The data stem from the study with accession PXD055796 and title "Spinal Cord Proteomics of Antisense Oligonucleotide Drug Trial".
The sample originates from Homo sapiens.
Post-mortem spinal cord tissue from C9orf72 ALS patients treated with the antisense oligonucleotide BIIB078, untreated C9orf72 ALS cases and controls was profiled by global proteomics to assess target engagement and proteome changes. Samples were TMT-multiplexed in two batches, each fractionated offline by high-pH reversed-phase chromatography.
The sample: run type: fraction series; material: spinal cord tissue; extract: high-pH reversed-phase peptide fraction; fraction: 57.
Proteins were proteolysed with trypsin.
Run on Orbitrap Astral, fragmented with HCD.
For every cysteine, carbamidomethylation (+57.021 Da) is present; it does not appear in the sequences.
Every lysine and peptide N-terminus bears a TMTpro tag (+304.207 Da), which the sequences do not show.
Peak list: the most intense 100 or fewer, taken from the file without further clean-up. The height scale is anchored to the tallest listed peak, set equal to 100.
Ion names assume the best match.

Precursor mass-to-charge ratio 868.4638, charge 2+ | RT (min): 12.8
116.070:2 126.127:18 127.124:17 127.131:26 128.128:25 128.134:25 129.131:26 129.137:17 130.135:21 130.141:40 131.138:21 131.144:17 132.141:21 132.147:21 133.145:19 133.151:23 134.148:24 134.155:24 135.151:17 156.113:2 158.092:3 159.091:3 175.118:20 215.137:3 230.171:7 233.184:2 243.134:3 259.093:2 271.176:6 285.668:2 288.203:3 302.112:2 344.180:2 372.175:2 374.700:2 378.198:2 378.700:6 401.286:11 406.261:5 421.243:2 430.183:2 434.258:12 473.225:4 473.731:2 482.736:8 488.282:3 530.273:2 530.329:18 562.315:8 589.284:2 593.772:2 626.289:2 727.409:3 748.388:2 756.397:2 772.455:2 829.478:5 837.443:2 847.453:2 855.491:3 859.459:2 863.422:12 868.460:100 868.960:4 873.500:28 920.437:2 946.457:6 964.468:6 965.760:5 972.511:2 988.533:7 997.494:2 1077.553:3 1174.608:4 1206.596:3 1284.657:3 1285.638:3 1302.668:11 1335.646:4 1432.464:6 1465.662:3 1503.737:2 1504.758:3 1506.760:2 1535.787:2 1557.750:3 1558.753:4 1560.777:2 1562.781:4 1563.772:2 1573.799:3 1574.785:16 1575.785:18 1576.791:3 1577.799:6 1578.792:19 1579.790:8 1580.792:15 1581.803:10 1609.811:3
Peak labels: 126.127 = tag reporter, 127.124 = tag reporter, 127.131 = tag reporter, 128.128 = tag reporter, 128.134 = tag reporter, 129.131 = tag reporter, 129.137 = tag reporter, 130.135 = tag reporter, 130.141 = tag reporter, 131.138 = tag reporter, 131.144 = tag reporter, 132.141 = tag reporter, 132.147 = tag reporter, 133.145 = tag reporter, 133.151 = tag reporter, 134.148 = tag reporter, 134.155 = tag reporter, 135.151 = tag reporter, 158.092 = y1-NH3, 159.091 = imm W, 175.118 = y1, 215.137 = int(TI), 243.134 = int(IE), 259.093 = int(EE), 271.176 = y2-NH3, 288.203 = y2, 302.112 = int(WD), 344.180 = int(TIE), 372.175 = int(IEE), 401.286 = y3, 406.261 = a1, 434.258 = b1, 473.225 = int(TIEE), 530.329 = y4, 562.315 = b2, 748.388 = b3, 772.455 = y6, 855.491 = y7-H2O, 859.459 = parent-H2O^2, 863.422 = b4, 868.460 = parent^2, 868.960 = parent^2 isotope, 873.500 = y7, 946.457 = b5-H2O, 964.468 = b5, 988.533 = y8, 1077.553 = b6, 1174.608 = y9, 1206.596 = b7, 1284.657 = y10-H2O, 1285.638 = y10-NH3, 1302.668 = y10, 1335.646 = b8
Proposed peptides:
1. EQWDTIEELIR 99%
Mods: only the fixed ones
Chemical formula: C71[13C]7H123N17[15N]2O25
Calculated mass: 1734.9113 Da
Precursor error: +1.0 ppm
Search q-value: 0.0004
Protein match: 2,4-dienoyl-CoA reductase [(3E)-enoyl-CoA-producing], mitochondrial (DECR1, Q16698)
Protein positions: 320-330
Protein's organism: Homo sapiens
Order not fixed by the main ion series: none
Likely co-fragmented peptide: HQADIASYQEAIQQLDAELR, 3+, precursor 868.45. Ions: 488.282 = y4, 756.397 = b4, 972.511 = y8, 1576.791 = y13